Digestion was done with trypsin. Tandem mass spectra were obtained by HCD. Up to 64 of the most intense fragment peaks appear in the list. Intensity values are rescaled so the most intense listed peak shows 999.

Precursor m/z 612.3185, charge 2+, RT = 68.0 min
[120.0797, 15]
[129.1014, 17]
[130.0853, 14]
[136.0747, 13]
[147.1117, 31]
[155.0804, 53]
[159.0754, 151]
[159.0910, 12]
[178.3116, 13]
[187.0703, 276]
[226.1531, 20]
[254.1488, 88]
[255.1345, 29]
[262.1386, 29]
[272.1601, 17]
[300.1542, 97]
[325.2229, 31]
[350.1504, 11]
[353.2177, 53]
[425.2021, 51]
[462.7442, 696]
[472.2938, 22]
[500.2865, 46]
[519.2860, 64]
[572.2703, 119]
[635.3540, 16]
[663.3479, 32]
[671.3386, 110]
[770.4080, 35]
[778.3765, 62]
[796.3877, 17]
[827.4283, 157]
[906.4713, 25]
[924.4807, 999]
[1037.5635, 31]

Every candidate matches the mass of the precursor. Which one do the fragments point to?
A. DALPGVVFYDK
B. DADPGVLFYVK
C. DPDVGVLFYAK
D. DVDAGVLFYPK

Option A. Matches among the b and y ions: 13 for A, 4 for B, 1 for C and 1 for D.

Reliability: 0.99
Assignments: 924.4807: y8, 462.7442: y8²⁺, 187.0703: b2, 827.4283: y7, 159.0754: a2, 572.2703: y4, 671.3386: y5, 300.1542: b3, 254.1488: PGV internal, 519.2860: y9²⁺, 155.0804: PG internal, 353.2177: PGVV internal, 425.2021: y3, 500.2865: PGVVF internal, 770.4080: y6, 663.3479: PGVVFY internal, 147.1117: y1, 1037.5635: y9, 262.1386: y2, 906.4713: y8-H2O, 272.1601: a3, 129.1014: y1-H2O, 120.0797: imm F, 130.0853: y1-NH3, 136.0747: imm Y